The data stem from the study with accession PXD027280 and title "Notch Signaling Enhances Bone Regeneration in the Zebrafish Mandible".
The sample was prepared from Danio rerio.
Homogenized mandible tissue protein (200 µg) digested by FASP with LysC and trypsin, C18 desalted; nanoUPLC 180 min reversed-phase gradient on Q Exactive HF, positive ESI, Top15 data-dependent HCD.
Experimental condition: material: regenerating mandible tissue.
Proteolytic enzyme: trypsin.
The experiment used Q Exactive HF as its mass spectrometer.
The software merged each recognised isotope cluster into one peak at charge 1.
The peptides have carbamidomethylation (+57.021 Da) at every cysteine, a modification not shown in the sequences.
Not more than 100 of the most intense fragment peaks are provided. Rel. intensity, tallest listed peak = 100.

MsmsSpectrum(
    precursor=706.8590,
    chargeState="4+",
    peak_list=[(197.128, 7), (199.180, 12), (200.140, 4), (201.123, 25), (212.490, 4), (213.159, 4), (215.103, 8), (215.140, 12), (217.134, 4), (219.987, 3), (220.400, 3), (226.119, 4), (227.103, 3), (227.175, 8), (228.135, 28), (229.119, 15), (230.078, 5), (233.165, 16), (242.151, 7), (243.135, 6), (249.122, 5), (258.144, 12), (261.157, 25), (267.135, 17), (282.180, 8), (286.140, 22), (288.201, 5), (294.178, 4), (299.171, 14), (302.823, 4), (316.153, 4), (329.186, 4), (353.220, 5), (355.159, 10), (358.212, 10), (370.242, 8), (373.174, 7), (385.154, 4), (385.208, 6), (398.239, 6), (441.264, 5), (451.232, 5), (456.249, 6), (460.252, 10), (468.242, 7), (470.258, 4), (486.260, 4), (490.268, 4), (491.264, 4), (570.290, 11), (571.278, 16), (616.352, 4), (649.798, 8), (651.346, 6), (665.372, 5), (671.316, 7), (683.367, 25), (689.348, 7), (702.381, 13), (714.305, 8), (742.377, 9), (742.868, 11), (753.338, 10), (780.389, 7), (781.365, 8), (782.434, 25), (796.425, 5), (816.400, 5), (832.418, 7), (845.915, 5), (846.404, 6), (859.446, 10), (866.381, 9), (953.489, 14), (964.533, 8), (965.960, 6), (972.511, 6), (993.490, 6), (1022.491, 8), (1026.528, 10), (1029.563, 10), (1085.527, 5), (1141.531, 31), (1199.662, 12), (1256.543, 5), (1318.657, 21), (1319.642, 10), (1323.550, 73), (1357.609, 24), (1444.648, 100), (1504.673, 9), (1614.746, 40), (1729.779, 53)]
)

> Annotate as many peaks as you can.
y2 +NK (261.157) | y4 +AQ (460.252) | y6 +LE (702.381) | y8 +NH (953.489) | y10 +GM (1141.531) | y10(2+) (571.278) | y12 +TD (1357.609) | y13 +S (1444.648) | y15 +GI (1614.746) | y16 +D (1729.779) | b3 +AGV (228.135) | b4 +A (299.171) | b5 +V (398.239) | b7 +GD (570.290) | b8 +L (683.367) | b9 +V (782.434) | y8-H2O(2+) (468.242) | y13-NH3(2+) (714.305) | b8-H2O (665.372) | b11-H2O (964.533) | a3 (200.140) | a5 (370.242) | internal LS (201.123) | internal LV (213.159) | internal LE-CO (215.140) | internal DL (229.119) | internal LE (243.135) | internal GIS (258.144) | internal GDL (286.140) | internal SID (316.153) | internal SIDG (373.174) | internal VGDL (385.208) | internal HLEA (451.232)

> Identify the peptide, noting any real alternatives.
AGVAVGDLVLSIDGISTDGMNHLEAQNK
ID confidence: secure, 99%

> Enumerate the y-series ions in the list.
y2, y4, y6, y8, y10, y12, y13, y15 and y16.

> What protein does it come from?
PDZ and LIM domain 5 (pdlim5a, Q6DG04), residues 43 to 70.